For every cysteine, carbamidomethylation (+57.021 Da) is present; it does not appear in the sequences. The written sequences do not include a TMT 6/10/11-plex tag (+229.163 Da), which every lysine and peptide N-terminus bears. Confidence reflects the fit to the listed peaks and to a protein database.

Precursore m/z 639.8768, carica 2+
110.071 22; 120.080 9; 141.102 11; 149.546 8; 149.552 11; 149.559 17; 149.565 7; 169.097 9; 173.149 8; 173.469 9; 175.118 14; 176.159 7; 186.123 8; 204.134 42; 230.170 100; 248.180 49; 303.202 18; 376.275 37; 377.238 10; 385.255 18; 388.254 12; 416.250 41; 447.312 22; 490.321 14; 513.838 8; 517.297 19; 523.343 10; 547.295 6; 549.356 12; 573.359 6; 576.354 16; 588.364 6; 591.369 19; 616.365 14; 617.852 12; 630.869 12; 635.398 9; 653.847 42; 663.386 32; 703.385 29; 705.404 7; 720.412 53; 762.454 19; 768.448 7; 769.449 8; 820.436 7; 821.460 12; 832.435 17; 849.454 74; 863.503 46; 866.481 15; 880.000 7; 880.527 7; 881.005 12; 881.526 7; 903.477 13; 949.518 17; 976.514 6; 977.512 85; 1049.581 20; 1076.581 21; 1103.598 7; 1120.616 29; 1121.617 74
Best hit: WTVSEAK (prob. 0.99)
Modifications: only the fixed ones; Chemical formula: C53[13C]8H97N11[15N]2O16; Cleavages seen: 6 of 6; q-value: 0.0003; Protein match: MoaB/Mog domain-containing protein (CTHT_0034580, G0S6E0); Precursor neutral mass: 1277.739 Da; Order not shown by the fragments: none
What each peak is:
110.071 22 "none"; 120.080 9 "none"; 141.102 11 "none"; 149.546 8 "none"; 149.552 11 "none"; 149.559 17 "none"; 149.565 7 "none"; 169.097 9 "none"; 173.149 8 "none"; 173.469 9 "none"; 175.118 14 "none"; 176.159 7 "none"; 186.123 8 "none"; 204.134 42 "none"; 230.170 100 "tag ion"; 248.180 49 "none"; 303.202 18 "none"; 376.275 37 "y1"; 377.238 10 "none"; 385.255 18 "none"; 388.254 12 "a1"; 416.250 41 "b1"; 447.312 22 "y2"; 490.321 14 "none"; 513.838 8 "none"; 517.297 19 "b2"; 523.343 10 "none"; 547.295 6 "none"; 549.356 12 "none"; 573.359 6 "none"; 576.354 16 "y3"; 588.364 6 "a3"; 591.369 19 "none"; 616.365 14 "b3"; 617.852 12 "none"; 630.869 12 "prec-H2O²⁺"; 635.398 9 "none"; 653.847 42 "none"; 663.386 32 "y4"; 703.385 29 "none"; 705.404 7 "none"; 720.412 53 "none"; 762.454 19 "y5"; 768.448 7 "none"; 769.449 8 "none"; 820.436 7 "none"; 821.460 12 "none"; 832.435 17 "b5"; 849.454 74 "none"; 863.503 46 "y6"; 866.481 15 "none"; 880.000 7 "none"; 880.527 7 "none"; 881.005 12 "none"; 881.526 7 "none"; 903.477 13 "b6"; 949.518 17 "none"; 976.514 6 "none"; 977.512 85 "none"; 1049.581 20 "none"; 1076.581 21 "none"; 1103.598 7 "none"; 1120.616 29 "none"; 1121.617 74 "none"

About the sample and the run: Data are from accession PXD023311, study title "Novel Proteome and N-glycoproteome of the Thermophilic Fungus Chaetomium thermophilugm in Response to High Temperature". The biological source of the sample is Thermochaetoides thermophila. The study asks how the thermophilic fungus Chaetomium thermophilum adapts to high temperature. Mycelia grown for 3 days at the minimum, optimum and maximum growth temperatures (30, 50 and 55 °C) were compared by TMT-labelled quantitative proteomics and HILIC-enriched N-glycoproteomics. Conditions of this sample: strain: CGMCC 3.17990; material: mycelium; medium: CCM medium; time: 3 days growth; temperature: 30, 50 and 55 °C mixed in one TMT set; fraction: 8. The digest was prepared with trypsin. Spectra from Q Exactive Plus, fragmentation method HCD.